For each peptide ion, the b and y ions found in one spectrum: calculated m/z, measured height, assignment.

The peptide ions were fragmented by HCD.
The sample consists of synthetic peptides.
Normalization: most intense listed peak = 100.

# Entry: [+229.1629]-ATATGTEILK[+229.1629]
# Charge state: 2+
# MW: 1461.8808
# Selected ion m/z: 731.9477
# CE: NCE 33
(301.207 75) b1
(376.276 100) y1
(402.255 50) b2
(473.292 38) b3
(489.360 38) y2
(574.340 25) b4
(602.444 25) y3
(861.452 25) b7
(889.556 12) y6
(974.536 12) b8
(990.603 12) y7
(1087.620 12) b9
(1162.688 12) y9

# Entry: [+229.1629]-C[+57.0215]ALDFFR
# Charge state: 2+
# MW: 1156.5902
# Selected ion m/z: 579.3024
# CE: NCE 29
(175.119 24) y1
(322.187 1) y2
(390.201 9) b1
(461.238 5) b2
(469.256 85) y3
(574.322 8) b3
(584.283 2) y4
(689.349 100) b4
(697.367 3) y5
(768.404 7) y6
(836.417 26) b5
(983.486 12) b6

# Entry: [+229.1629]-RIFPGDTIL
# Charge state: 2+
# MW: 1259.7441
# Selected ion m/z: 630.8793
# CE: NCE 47
(132.102 6) y1
(245.186 3) y2
(386.271 29) b1
(400.753 10) b5^2
(458.266 100) b6^2
(499.355 6) b2
(508.790 3) b7^2
(646.424 5) b3
(800.498 5) b5
(915.525 30) b6

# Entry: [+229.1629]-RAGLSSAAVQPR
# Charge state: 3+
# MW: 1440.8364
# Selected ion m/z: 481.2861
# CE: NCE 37
(175.119 29) y1
(193.639 7) b1^2
(257.669 9) b3^2
(272.172 41) y2
(314.211 3) b4^2
(357.727 9) b5^2
(400.230 28) y3
(401.243 30) b6^2
(436.761 51) b7^2
(472.280 100) b8^2
(499.299 55) y4
(514.330 6) b3
(521.814 28) b9^2
(570.336 68) y5
(585.843 18) b10^2
(627.414 3) b4
(634.370 5) b11^2
(641.373 52) y6
(714.446 3) b5
(728.405 40) y7
(801.478 12) b6
(815.437 32) y8
(872.515 13) b7
(928.521 6) y9
(943.552 33) b8
(985.543 6) y10
(1042.621 11) b9
(1056.580 8) y11

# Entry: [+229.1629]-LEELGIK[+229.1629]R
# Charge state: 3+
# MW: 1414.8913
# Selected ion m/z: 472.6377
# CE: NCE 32
(175.119 34) y1
(266.692 2) y2^2
(323.234 2) y3^2
(343.254 6) b1
(351.745 4) y4^2
(408.287 100) y5^2
(537.329 13) y7^2
(601.339 62) b3
(621.397 49) b7^2
(702.482 1) y4
(714.424 5) b4
(771.445 19) b5
(884.529 3) b6
(1073.652 1) y7

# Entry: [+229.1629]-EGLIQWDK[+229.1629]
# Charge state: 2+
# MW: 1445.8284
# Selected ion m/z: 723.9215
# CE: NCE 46
(359.213 47) b1
(376.276 57) y1
(416.234 100) b2
(491.303 16) y2
(529.318 90) b3
(642.402 25) b4
(677.382 12) y3
(770.461 13) b5
(805.441 5) y4
(918.525 2) y5
(1071.567 2) b7
(1088.630 1) y7

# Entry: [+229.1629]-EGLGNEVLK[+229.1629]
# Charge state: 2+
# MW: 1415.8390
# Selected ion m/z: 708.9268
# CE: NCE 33
(359.213 68) b1
(376.276 100) y1
(416.234 34) b2
(489.360 57) y2
(501.313 26) y7^2
(529.318 47) b3
(586.340 17) b4
(588.428 48) y3
(717.471 25) y4
(829.425 67) b6
(831.514 18) y5
(888.535 58) y6
(928.494 60) b7
(1001.619 13) y7
(1041.578 53) b8
(1058.641 65) y8

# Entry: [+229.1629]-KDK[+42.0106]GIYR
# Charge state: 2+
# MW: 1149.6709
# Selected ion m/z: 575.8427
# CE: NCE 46
(175.119 81) y1
(338.182 13) y2
(350.713 7) b4^2
(451.266 3) y3
(473.292 54) b2
(508.288 9) y4
(643.398 14) b3
(678.393 100) y5
(700.419 54) b4
(793.420 6) y6
(813.503 7) b5

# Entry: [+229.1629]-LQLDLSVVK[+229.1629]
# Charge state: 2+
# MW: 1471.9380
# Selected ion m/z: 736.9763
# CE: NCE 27
(343.254 67) b1
(376.276 77) y1
(471.313 38) b2
(475.344 41) y2
(565.853 3) y8^2
(574.413 18) y3
(584.397 27) b3
(661.445 33) y4
(699.424 100) b4
(774.529 94) y5
(812.508 22) b5
(889.556 22) y6
(899.540 8) b6
(998.608 16) b7
(1002.640 13) y7
(1097.677 18) b8
(1130.698 22) y8

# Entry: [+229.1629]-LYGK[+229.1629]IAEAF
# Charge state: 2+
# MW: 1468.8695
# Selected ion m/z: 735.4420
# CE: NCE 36
(166.086 4) y1
(237.123 2) y2
(343.254 32) b1
(460.802 19) b4^2
(506.318 14) b2
(517.344 27) b5^2
(552.863 34) b6^2
(563.339 6) b3
(617.384 100) b7^2
(652.903 37) b8^2
(907.545 4) y6
(920.597 5) b4
(964.567 20) y7
(1033.681 2) b5
(1104.718 2) b6
(1127.630 34) y8
(1233.761 2) b7